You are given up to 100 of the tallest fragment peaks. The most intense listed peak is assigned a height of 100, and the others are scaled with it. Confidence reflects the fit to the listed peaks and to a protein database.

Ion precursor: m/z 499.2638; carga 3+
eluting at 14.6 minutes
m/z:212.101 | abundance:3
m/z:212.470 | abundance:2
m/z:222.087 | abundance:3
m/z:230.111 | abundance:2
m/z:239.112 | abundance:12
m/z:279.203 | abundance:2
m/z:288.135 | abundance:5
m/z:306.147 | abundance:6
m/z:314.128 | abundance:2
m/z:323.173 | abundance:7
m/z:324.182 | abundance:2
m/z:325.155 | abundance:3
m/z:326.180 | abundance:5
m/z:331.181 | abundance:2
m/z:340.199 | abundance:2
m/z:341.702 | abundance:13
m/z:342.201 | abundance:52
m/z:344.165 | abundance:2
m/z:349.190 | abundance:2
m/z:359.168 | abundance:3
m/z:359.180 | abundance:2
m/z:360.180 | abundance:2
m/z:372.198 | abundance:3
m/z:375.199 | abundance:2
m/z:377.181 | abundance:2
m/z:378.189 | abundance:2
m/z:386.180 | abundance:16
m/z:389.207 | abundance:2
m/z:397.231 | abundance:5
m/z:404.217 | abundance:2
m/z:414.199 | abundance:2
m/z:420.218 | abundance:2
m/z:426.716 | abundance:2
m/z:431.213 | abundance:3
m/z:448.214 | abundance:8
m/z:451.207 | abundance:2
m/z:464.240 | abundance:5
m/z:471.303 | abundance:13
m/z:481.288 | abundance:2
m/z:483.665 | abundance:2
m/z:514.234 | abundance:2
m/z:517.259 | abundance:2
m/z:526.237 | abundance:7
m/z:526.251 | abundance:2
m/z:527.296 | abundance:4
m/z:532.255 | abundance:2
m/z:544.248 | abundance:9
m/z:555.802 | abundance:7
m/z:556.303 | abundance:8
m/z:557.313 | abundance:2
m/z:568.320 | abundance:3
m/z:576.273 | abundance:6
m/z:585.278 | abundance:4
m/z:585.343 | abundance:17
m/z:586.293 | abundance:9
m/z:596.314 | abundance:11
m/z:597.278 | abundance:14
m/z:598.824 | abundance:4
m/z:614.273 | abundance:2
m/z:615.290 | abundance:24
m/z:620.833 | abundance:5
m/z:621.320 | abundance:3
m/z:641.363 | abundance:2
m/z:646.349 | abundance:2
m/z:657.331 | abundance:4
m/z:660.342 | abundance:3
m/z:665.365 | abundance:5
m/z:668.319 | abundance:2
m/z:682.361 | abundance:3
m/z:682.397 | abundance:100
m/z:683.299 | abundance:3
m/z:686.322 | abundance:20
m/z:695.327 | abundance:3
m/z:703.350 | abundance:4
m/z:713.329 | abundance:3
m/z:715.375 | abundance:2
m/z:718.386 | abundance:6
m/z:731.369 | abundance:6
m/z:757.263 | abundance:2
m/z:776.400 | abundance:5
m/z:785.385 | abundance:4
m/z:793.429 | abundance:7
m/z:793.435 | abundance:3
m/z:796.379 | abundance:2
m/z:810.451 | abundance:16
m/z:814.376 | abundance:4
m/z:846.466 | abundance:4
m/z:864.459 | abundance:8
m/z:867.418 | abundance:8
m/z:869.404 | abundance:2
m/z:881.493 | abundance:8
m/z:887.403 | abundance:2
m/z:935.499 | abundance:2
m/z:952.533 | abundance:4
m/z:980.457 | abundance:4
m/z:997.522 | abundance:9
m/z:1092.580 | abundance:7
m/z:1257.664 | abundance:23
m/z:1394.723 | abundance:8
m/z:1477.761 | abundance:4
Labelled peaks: 471.303 -> y4; 585.343 -> y5 +N; 682.397 -> y6 +P; 341.702 -> y6++; 810.451 -> y7 +Q; 881.493 -> y8 +A; 952.533 -> y9 +A; 527.296 -> y10++ +T; 555.802 -> y11++ +G; 1257.664 -> y12 +F; 1394.723 -> y13 +H; 239.112 -> b2 +TH; 386.180 -> b3 +F; 544.248 -> b5 +GT; 615.290 -> b6 +A; 686.322 -> b7 +A; 814.376 -> b8 +Q; 326.180 -> y3-NH3; 568.320 -> y5-NH3; 665.365 -> y6-NH3; 793.429 -> y7-NH3; 864.459 -> y8-NH3; 935.499 -> y9-NH3; 1092.580 -> y11-H2O; 526.237 -> b5-H2O; 597.278 -> b6-H2O; 668.319 -> b7-H2O; 796.379 -> b8-H2O; 212.101 -> int(PN); 230.111 -> int(GTA); 340.199 -> int(PNK); 377.181 -> int(FGTA); 556.303 -> y11++ isotope
Best hit: THFGTAAQPNKPAR
Est. probability: 0.99
Mods: none
Chemical formula: C65H102N22O19
Calculated mass: 1494.7692 Da
Protein match: Endoribonuclease L-PSP (CCNA_01143, A0A0H3C8R2)

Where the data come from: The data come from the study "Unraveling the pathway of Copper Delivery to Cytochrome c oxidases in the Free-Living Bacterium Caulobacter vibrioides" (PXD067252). The biological source of the sample is Caulobacter vibrioides NA1000. Sample conditions: strain: NA1000; material: whole cells. Proteins were cut into peptides with trypsin. The experiment used timsTOF Pro as its mass spectrometer.